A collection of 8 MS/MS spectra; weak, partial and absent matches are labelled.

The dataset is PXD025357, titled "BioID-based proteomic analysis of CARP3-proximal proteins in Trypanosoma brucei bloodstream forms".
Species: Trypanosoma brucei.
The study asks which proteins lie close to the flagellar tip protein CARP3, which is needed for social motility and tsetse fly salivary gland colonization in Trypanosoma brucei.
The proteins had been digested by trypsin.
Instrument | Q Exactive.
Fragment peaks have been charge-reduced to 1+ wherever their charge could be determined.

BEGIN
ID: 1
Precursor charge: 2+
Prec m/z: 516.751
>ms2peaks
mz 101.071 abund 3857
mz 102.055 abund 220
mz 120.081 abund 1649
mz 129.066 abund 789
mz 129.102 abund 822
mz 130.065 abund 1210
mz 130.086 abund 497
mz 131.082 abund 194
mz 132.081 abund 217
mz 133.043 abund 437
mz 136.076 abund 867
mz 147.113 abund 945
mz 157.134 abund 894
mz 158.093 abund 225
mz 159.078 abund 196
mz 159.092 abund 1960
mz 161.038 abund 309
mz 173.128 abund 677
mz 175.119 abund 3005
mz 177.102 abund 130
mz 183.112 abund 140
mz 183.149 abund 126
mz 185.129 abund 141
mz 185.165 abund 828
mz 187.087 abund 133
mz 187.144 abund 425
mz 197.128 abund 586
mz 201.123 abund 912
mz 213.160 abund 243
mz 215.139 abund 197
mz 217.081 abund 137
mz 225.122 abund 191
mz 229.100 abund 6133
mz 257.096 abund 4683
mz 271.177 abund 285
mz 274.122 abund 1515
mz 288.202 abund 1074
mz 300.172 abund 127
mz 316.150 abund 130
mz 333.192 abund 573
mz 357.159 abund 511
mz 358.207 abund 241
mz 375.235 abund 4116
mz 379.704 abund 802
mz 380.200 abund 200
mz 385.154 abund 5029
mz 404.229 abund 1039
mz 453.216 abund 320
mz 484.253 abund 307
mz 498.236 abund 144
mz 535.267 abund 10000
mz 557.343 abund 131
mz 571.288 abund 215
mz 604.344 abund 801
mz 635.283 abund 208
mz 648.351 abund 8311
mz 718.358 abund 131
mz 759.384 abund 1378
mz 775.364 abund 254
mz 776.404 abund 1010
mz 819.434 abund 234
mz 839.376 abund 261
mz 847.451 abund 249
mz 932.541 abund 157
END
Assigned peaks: 535.267 -> y4 | 648.351 -> y5 | 385.154 -> b3 | 375.235 -> y3 | 175.119 -> y1 | 274.122 -> b2 | 759.384 -> y6 | 288.202 -> y2 | 201.123 -> internal SI | 173.128 -> internal SI-CO | 197.128 -> internal LQ[-17.0265]-CO | 357.159 -> a3 | 133.043 -> a1 | 271.177 -> y2-NH3 | 358.207 -> y3-NH3 | 158.093 -> y1-NH3 | 225.122 -> internal LQ[-17.0265] | 498.236 -> b4 | 183.112 -> internal SI-H2O
Call: C[+57.0215]LQ[-17.0265]LC[+57.0215]SIR (confidence 0.70)

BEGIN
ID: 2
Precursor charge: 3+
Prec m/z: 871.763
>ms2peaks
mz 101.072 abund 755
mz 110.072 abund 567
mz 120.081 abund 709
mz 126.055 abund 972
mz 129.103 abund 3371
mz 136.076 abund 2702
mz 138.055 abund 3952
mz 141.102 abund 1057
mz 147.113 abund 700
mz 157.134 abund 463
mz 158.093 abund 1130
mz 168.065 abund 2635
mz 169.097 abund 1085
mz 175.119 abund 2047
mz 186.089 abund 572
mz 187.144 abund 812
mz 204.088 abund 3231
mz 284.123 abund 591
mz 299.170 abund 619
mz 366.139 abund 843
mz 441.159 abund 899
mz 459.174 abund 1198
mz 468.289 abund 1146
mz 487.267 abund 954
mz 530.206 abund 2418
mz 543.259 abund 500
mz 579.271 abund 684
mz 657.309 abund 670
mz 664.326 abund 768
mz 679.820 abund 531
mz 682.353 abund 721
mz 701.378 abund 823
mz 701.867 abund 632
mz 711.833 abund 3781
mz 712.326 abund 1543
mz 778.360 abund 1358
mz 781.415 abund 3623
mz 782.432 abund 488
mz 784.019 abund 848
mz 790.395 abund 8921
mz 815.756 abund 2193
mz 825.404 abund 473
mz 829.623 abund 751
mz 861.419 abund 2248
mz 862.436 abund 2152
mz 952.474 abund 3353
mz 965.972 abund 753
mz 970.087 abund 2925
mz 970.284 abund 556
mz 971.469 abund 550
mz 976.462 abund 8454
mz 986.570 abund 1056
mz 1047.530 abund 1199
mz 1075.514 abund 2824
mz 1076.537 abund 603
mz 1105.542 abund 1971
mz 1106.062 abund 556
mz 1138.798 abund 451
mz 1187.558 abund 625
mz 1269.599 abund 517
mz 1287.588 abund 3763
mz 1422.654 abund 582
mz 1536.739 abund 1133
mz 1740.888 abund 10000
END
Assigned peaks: 790.395 -> y8 | 976.462 -> y10 | 781.415 -> b7 | 129.103 -> y1-H2O | 952.474 -> b10 | 1075.514 -> y11 | 136.076 -> Y immonium | 861.419 -> y9 | 1536.739 -> b16 | 169.097 -> b2-NH3 | 101.072 -> Q immonium | 682.353 -> b6 | 120.081 -> F immonium | 147.113 -> y1 | 657.309 -> y13-H2O²⁺ | 284.123 -> internal DAP
Call: KGVSYFVGGGPSSGQQVDAPADSSSVK as its M+2 isotope (confidence 0.90)

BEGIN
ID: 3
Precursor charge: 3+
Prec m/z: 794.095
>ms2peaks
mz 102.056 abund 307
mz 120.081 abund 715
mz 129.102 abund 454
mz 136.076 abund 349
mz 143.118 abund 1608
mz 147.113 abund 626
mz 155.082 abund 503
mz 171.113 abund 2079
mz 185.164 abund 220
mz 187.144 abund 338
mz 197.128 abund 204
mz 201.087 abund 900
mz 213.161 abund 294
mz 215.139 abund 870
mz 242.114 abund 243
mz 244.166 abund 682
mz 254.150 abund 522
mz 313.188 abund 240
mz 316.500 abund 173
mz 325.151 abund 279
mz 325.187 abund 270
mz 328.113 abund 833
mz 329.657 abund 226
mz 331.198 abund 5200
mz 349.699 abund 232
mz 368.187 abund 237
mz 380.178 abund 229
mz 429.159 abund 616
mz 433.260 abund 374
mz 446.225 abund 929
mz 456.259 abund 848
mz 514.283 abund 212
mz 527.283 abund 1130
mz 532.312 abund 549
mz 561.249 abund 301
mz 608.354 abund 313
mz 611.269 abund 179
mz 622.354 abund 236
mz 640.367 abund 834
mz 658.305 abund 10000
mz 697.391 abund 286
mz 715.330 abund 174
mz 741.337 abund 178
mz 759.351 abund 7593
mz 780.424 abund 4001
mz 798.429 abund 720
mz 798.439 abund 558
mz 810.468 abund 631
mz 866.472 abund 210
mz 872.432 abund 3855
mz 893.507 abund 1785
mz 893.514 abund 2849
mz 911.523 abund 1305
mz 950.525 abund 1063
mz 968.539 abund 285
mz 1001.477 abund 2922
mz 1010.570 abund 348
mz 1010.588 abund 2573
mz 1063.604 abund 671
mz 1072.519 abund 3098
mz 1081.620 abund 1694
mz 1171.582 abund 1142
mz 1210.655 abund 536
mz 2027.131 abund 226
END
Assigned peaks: 658.305 -> y6 | 759.351 -> y7 | 331.198 -> y3 | 872.432 -> y8 | 1072.519 -> y10 | 1001.477 -> y9 | 171.113 -> internal VA | 143.118 -> internal VA-CO | 1171.582 -> y11 | 527.283 -> internal PGSTIA | 446.225 -> y4 | 201.087 -> internal AE | 215.139 -> internal TI | 328.113 -> internal PDD | 147.113 -> y1 | 429.159 -> internal TPDD | 155.082 -> internal PG | 129.102 -> y1-H2O | 187.144 -> internal TI-CO | 102.056 -> E immonium | 561.249 -> y5 | 213.161 -> internal LV | 325.187 -> internal VAPG | 242.114 -> internal PGS | 313.188 -> y3-H2O | 380.178 -> y7²⁺ | 329.657 -> y6²⁺ | 185.164 -> internal LV-CO | 197.128 -> internal TI-H2O | 741.337 -> y7-H2O
Call: KVAPGSTIALGTLVAEITPDDPSK (confidence 0.90)

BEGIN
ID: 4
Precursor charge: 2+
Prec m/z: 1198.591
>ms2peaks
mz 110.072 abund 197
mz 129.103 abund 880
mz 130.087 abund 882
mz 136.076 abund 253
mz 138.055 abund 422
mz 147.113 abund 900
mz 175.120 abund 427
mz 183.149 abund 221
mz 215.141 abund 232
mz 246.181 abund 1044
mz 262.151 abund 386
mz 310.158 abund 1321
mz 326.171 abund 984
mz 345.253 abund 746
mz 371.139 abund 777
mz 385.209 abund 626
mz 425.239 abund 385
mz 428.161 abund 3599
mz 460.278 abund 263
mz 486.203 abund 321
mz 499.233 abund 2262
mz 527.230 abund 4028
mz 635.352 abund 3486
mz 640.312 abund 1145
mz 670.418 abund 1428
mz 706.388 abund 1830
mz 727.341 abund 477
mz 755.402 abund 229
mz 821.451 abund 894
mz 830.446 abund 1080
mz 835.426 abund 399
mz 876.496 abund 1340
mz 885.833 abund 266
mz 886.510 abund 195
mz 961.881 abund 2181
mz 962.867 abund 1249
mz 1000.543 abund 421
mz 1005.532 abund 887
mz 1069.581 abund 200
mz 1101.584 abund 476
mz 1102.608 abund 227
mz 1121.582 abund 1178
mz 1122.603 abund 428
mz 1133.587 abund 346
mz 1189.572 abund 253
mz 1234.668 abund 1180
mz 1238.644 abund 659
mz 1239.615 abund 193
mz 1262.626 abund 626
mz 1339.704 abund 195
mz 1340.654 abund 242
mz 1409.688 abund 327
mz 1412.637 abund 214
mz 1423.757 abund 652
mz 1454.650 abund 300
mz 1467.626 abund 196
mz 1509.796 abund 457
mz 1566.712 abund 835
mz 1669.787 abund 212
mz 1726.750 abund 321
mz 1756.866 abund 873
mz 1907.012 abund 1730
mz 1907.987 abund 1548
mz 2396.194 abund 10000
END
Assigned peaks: 527.230 -> b6 | 428.161 -> b5 | 499.233 -> a6 | 670.418 -> y6 | 640.312 -> b7 | 830.446 -> y7 | 246.181 -> y2 | 326.171 -> internal PLD | 147.113 -> y1 | 130.087 -> y1-NH3 | 129.103 -> y1-H2O | 1756.866 -> y16 | 1566.712 -> b16 | 371.139 -> b4 | 345.253 -> y3 | 1238.644 -> y11 | 727.341 -> b8 | 1101.584 -> y10 | 1509.796 -> y14 | 1000.543 -> y9 | 835.426 -> y15²⁺ | 425.239 -> internal PLDV | 486.203 -> internal C[+57.0215]PLD | 1726.750 -> b17 | 460.278 -> y4 | 1189.572 -> p-H2O²⁺ | 755.402 -> y14²⁺ | 110.072 -> H immonium | 1339.704 -> y12
Call: C[+39.9949]IGGGVLSC[+57.0215]GLTHTAVC[+57.0215]PLDVVK (confidence 0.70)

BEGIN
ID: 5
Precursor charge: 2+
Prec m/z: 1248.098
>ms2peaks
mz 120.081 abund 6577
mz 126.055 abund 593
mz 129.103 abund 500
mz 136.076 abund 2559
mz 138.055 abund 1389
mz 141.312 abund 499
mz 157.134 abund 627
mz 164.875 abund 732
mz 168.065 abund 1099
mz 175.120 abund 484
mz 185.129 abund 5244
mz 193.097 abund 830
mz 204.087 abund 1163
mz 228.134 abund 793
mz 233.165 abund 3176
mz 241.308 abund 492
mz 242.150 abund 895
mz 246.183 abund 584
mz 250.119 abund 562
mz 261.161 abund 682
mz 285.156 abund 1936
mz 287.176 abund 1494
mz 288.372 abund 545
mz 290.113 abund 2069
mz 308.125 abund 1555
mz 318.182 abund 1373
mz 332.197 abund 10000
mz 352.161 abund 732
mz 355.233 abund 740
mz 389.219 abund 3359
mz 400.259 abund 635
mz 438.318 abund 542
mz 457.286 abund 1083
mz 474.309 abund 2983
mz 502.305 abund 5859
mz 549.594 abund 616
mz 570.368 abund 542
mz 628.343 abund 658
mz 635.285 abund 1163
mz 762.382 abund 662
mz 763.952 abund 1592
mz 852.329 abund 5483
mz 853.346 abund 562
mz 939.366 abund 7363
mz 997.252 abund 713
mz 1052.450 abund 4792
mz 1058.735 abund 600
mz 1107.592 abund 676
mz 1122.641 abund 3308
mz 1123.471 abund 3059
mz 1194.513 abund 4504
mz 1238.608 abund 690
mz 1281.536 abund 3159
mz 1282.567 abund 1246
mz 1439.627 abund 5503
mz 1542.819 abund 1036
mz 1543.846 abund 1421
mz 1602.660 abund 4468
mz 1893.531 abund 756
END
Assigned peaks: 332.197 -> b3 | 939.366 -> y8 | 120.081 -> F immonium | 502.305 -> b5 | 1439.627 -> y14 | 852.329 -> y7 | 185.129 -> b2 | 1052.450 -> y9 | 1194.513 -> y11 | 1602.660 -> y15 | 233.165 -> internal LF-CO | 1281.536 -> y12 | 1123.471 -> y10 | 474.309 -> a5 | 136.076 -> Y immonium | 285.156 -> internal GIN | 318.182 -> internal FIG | 635.285 -> y5 | 228.134 -> internal IN | 1238.608 -> p-H2O²⁺ | 261.161 -> internal LF | 157.134 -> a2 | 246.183 -> y2 | 129.103 -> y1-H2O
Call: ALFIGINYYGTSAALSGC[+57.0215]C[+57.0215]NDVK as its M+1 isotope (confidence 0.95)

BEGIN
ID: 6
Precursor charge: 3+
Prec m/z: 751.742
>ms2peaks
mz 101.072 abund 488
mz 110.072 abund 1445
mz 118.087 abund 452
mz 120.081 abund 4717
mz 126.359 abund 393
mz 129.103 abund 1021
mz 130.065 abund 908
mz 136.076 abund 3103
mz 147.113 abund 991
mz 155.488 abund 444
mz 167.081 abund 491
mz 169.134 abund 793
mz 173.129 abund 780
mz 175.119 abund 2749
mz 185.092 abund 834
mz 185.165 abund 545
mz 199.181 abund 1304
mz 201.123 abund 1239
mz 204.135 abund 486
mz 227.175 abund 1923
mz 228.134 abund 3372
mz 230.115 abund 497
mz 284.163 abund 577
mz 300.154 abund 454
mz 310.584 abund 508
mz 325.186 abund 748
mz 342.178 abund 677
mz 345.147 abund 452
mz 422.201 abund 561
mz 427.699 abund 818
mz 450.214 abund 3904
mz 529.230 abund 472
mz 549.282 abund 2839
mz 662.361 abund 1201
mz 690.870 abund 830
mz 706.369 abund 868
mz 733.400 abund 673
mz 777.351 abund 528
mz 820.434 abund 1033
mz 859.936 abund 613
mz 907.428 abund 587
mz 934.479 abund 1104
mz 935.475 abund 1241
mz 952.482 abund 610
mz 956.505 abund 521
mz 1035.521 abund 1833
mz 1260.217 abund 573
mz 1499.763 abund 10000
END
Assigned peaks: 450.214 -> y4 | 228.134 -> b2 | 549.282 -> y5 | 175.119 -> y1 | 227.175 -> internal LL | 1035.521 -> y10 | 199.181 -> internal LL-CO | 935.475 -> y9 iso1 | 662.361 -> y6 | 934.479 -> y9 | 820.434 -> y8 | 185.092 -> internal PS | 325.186 -> internal NPL | 342.178 -> b3 | 733.400 -> y7 | 422.201 -> b4-NH3 | 167.081 -> internal PS-H2O
Call: LNNPLPSPTGLLTNSALVGMSR as its M+1 isotope (confidence 0.90)

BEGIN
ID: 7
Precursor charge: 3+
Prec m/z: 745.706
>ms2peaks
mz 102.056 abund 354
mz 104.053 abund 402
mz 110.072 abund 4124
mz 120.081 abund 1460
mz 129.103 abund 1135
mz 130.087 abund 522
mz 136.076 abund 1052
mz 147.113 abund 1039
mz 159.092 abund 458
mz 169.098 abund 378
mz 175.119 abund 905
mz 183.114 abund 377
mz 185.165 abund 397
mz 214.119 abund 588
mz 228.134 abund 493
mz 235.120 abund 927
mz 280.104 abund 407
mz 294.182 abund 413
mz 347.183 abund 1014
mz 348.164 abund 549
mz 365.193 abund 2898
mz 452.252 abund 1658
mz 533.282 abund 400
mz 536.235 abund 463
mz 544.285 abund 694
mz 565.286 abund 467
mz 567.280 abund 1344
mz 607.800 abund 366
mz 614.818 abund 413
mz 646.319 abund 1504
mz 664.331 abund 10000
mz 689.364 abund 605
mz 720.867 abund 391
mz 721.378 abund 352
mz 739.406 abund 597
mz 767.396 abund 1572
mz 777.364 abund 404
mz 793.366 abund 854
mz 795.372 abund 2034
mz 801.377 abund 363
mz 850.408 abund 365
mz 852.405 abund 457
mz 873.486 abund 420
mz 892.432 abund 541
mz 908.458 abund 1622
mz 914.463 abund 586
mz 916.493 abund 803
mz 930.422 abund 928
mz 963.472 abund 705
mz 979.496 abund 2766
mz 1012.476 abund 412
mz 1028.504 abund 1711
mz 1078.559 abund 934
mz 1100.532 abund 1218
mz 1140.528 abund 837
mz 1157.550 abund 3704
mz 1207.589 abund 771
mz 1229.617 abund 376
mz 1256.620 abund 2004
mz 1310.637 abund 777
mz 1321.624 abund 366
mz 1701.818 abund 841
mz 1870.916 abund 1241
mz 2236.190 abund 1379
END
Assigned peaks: 664.331 -> y6 | 110.072 -> H immonium | 1157.550 -> b10 | 365.193 -> b3 | 979.496 -> y9 | 795.372 -> y7 | 1256.620 -> b11 | 1028.504 -> b9 | 452.252 -> y4 | 908.458 -> y8 | 767.396 -> b7 | 646.319 -> y6-H2O | 120.081 -> F immonium | 567.280 -> y5 | 1870.916 -> y17 | 129.103 -> y1-H2O | 147.113 -> y1 | 347.183 -> b3-H2O | 1078.559 -> y10 | 235.120 -> internal HP | 1140.528 -> b10-NH3 | 1310.637 -> b12-NH3 | 739.406 -> a7 | 914.463 -> b8 | 348.164 -> b3-NH3 | 892.432 -> b16²⁺ | 130.087 -> y1-NH3 | 228.134 -> b2 | 294.182 -> y2 | 777.364 -> y7-H2O | 104.053 -> M immonium | 533.282 -> b5 | 720.867 -> b13²⁺ | 169.098 -> internal PA | 102.056 -> E immonium
Call: LNHPAPHFNEVALMPN[+0.9840]GTFK (confidence 0.99)

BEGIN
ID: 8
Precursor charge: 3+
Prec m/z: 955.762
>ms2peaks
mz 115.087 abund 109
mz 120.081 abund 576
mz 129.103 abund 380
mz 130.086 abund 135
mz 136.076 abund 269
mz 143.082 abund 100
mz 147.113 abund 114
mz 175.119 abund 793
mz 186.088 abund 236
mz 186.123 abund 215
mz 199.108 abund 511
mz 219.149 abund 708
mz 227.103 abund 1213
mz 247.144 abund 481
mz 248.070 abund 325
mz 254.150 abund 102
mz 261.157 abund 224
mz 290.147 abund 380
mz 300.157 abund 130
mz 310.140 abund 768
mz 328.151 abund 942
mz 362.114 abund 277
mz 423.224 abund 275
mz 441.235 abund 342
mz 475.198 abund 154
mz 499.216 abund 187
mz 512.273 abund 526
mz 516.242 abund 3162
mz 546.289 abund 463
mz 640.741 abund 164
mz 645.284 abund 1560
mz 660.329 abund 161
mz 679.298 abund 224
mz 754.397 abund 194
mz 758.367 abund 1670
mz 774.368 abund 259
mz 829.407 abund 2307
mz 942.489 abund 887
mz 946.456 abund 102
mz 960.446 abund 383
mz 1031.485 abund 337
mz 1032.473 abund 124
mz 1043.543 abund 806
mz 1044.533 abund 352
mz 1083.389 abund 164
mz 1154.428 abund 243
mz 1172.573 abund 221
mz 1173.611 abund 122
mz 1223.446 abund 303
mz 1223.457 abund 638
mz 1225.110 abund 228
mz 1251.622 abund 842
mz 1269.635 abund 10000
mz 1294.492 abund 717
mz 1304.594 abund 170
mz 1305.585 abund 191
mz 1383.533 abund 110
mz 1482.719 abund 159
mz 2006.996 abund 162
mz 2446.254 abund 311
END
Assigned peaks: -
Call: no peptide assigned